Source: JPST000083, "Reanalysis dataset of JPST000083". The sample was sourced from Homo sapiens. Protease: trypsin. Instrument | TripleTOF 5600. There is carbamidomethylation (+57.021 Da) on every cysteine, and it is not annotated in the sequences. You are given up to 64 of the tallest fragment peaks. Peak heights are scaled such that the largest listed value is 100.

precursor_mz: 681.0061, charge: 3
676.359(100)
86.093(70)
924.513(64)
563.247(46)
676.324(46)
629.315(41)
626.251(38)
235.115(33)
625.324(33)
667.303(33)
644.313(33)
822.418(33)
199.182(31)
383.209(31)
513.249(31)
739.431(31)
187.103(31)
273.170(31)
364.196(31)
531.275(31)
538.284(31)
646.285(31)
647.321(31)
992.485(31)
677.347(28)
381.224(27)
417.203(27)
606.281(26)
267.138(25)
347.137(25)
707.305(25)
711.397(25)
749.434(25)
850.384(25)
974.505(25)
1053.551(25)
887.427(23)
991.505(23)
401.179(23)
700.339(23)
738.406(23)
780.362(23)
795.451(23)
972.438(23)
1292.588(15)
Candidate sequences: {"CSVALLNETESVLSYLDK": "fairly high"}
Modified residues: only the fixed ones
Molecular formula: C88H145N21O32S
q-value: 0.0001
Protein: Metastasis-associated protein MTA3 (MTA3, Q9BTC8)
Protein positions: 109-126
Protein's organism: Homo sapiens
Interpreted peaks:
676.359(100) "?"
86.093(70) "?"
924.513(64) "y8"
563.247(46) "?"
676.324(46) "?"
629.315(41) "?"
626.251(38) "?"
235.115(33) "?"
625.324(33) "y5"
667.303(33) "?"
644.313(33) "?"
822.418(33) "?"
199.182(31) "?"
383.209(31) "?"
513.249(31) "b5-H2O"
739.431(31) "?"
187.103(31) "?"
273.170(31) "?"
364.196(31) "?"
531.275(31) "?"
538.284(31) "y4"
646.285(31) "?"
647.321(31) "?"
992.485(31) "?"
677.347(28) "?"
381.224(27) "?"
417.203(27) "?"
606.281(26) "?"
267.138(25) "?"
347.137(25) "b3"
707.305(25) "?"
711.397(25) "?"
749.434(25) "?"
850.384(25) "?"
974.505(25) "?"
1053.551(25) "y9"
887.427(23) "b8"
991.505(23) "?"
401.179(23) "?"
700.339(23) "?"
738.406(23) "y6"
780.362(23) "?"
795.451(23) "?"
972.438(23) "?"
1292.588(15) "?"